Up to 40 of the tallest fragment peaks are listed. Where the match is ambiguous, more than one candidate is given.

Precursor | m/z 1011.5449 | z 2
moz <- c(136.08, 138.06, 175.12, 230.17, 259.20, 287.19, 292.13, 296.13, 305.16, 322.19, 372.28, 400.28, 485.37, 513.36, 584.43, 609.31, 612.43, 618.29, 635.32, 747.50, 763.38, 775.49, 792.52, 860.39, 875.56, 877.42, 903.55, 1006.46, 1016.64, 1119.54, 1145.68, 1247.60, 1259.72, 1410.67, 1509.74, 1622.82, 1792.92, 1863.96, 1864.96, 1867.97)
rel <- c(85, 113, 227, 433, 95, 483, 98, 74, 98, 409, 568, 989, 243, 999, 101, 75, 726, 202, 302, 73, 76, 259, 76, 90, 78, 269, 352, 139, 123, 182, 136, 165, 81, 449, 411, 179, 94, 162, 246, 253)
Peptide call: [+229.1629]-GLIVYQLENQPSEFR
Certainty: almost certain
PTMs: a TMT 6/10/11-plex tag on the N-terminus | Elemental formula: C89[13C]4H145N22[15N]O27 | Precursor error: -1.6 ppm | Bonds covered: 12 of 14 | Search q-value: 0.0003 | Source protein: mRNA export factor RAE1 (RAE1, P78406) | Protein positions: 191-205 | Organism: Homo sapiens | Neutral mass: 2021.075 Da
Peak assignments:
y1: 175.12
y2: 322.19
y5: 635.32
y6: 763.38
y7: 877.42
y8: 1006.46
y9: 1119.54
y10: 1247.60
y11: 1410.67
y12: 1509.74
y13: 1622.82
b1: 287.19
b2: 400.28
b3: 513.36
b4: 612.43
b5: 775.49
b6: 903.55
b7: 1016.64
b8: 1145.68
b9: 1259.72
y2-NH3: 305.16
y5-NH3: 618.29
y7-NH3: 860.39
a1: 259.20
a2: 372.28
a3: 485.37
a4: 584.43
a5: 747.50
a6: 875.56
int YQ: 292.13
immonium Y: 136.08
tag ion: 230.17

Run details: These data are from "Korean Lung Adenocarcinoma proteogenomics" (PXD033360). Species: Homo sapiens. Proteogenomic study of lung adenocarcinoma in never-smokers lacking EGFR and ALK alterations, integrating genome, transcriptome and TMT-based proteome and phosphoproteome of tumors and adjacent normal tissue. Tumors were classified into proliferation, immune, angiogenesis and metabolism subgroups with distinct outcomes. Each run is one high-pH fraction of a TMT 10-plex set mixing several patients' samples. Sample details: material: lung tissue; clinical group: never-smoker lung adenocarcinoma without EGFR or ALK alteration; extract: tryptic peptides, high-pH reversed-phase fraction, global proteome; fraction: 6. Protease for the digest: trypsin. Note that the data were acquired on Q Exactive with HCD fragmentation.